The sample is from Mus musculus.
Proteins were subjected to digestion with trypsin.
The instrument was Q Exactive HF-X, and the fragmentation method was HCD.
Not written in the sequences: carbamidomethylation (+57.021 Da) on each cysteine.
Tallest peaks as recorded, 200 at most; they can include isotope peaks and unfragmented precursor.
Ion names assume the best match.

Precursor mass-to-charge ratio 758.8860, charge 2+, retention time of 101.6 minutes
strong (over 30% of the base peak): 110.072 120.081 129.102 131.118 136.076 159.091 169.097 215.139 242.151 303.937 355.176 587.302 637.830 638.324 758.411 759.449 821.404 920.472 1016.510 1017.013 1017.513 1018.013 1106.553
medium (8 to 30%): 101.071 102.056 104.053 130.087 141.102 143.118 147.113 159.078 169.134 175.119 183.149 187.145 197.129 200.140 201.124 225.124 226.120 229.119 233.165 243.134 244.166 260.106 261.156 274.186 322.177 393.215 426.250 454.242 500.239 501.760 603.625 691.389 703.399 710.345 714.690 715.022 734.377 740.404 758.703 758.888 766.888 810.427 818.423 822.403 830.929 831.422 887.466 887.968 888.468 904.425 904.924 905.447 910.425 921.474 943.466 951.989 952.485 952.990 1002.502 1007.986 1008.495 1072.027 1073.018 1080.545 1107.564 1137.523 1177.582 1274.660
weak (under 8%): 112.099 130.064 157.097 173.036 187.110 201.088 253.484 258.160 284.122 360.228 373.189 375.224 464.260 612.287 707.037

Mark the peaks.
147.113 y1 +K, 375.224 y3 +VE, 587.302 y5 +PD, 734.377 y6 +F, 821.404 y7 +S, 920.472 y8 +V, 1106.553 y9 +W, 1177.582 y10 +A, 637.830 y11++ +P, 243.134 b2 +EL, 129.102 y1-H2O, 130.087 y1-NH3, 225.124 b2-H2O, 322.177 b3-H2O, 393.215 b4-H2O, 102.056 a1, 215.139 a2, 758.888 prec++, 355.176 int(PAW), 373.189 int(WVS), 454.242 int(PAWV), 120.081 imm(F), 159.091 imm(W), 822.403 y7 iso1, 921.474 y8 iso1, 1107.564 y9 iso1

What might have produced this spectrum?
1. ELPAWVSFPDVEK (99%)

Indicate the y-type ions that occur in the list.
y1, y3, y5, y6, y7, y8, y9, y10 and y11.